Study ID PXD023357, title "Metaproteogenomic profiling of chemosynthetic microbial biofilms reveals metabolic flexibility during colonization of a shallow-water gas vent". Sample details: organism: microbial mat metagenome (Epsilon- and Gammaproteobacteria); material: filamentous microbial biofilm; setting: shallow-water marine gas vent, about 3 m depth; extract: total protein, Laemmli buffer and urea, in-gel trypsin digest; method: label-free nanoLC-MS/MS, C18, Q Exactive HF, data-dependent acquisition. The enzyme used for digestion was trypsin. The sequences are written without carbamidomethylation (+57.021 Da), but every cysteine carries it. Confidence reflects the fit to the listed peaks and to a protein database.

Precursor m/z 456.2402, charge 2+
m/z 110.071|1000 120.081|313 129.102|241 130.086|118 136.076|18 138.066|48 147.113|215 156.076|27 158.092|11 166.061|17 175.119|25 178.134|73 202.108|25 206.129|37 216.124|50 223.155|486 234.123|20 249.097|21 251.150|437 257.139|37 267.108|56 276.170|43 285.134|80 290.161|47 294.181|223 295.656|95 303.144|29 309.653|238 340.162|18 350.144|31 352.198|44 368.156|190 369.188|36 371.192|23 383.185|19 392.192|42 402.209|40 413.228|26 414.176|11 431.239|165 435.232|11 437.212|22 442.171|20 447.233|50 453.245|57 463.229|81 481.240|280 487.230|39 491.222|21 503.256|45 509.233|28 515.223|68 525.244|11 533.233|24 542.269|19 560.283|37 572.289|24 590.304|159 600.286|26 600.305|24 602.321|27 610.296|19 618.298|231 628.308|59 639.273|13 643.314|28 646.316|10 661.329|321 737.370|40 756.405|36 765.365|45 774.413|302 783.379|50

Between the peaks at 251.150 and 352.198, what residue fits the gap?
Measured gap 101.048 versus residue mass 101.048: a match to threonine (T).

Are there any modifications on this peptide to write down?
No reportable modification.

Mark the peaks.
{"110.071": "H immonium", "120.081": "F immonium", "129.102": "y1-H2O", "130.086": "y1-NH3", "147.113": "y1", "223.155": "a2", "249.097": "int. EH-H2O", "251.150": "b2", "257.139": "int. HF-CO", "267.108": "int. EH", "276.170": "y2-H2O", "285.134": "int. HF", "294.181": "y2", "309.653": "b5²⁺", "350.144": "int. TEH-H2O", "352.198": "b3", "368.156": "int. TEH", "383.185": "b6²⁺", "413.228": "y3-H2O", "414.176": "int. EHF", "431.239": "y3", "447.233": "p-H2O²⁺", "453.245": "a4", "463.229": "b4-H2O", "481.240": "b4", "515.223": "int. TEHF", "542.269": "y4-H2O", "560.283": "y4", "590.304": "a5", "600.286": "b5-H2O", "618.298": "b5", "643.314": "y5-H2O", "661.329": "y5", "737.370": "a6", "756.405": "y6-H2O", "765.365": "b6", "774.413": "y6"}

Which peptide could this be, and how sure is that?
1. HLTEHFK	very high

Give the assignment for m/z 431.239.
m/z 431.239 is identified as y3, representing the last 3 residues (HFK), charge 1+.